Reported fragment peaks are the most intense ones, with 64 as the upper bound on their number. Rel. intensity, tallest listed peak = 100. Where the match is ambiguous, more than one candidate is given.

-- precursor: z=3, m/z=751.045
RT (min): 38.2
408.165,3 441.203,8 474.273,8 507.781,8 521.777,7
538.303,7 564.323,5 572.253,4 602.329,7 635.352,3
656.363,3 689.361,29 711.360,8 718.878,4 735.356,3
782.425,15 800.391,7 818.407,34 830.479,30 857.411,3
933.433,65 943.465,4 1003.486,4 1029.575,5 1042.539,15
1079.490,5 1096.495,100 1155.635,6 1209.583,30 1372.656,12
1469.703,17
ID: VFKYPFPYLYDESQEVAR
Reliability: 99%
Molecular formula: C108H151N23O30 | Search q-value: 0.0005
Labelled peaks: 474.273 (y4) | 521.777 (b8++) | 538.303 (b4) | 602.329 (y5) | 635.352 (b5) | 689.361 (y6) | 735.356 (y12++) | 782.425 (b6) | 800.391 (y7-H2O) | 818.407 (y7) | 857.411 (y14++) | 933.433 (y8) | 1003.486 (b16++) | 1042.539 (b8) | 1079.490 (y9-NH3) | 1096.495 (y9) | 1155.635 (b9) | 1209.583 (y10) | 1372.656 (y11) | 1469.703 (y12)

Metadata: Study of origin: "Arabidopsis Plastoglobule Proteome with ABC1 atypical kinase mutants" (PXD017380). Sample source (organism): Arabidopsis thaliana. Thylakoids pelleted from leaf homogenate; plastoglobules released by sonication and floated on sucrose, lyophilized; SDS-PAGE, lanes cut into 7 or 9 slices, in-gel trypsin digestion; label-free nano-LC-MS/MS on Q Exactive. The sample: strain: Col-0; time: 2.5 weeks growth; medium: soil, 16 hour photoperiod. Digested with trypsin. Spectra from Q Exactive.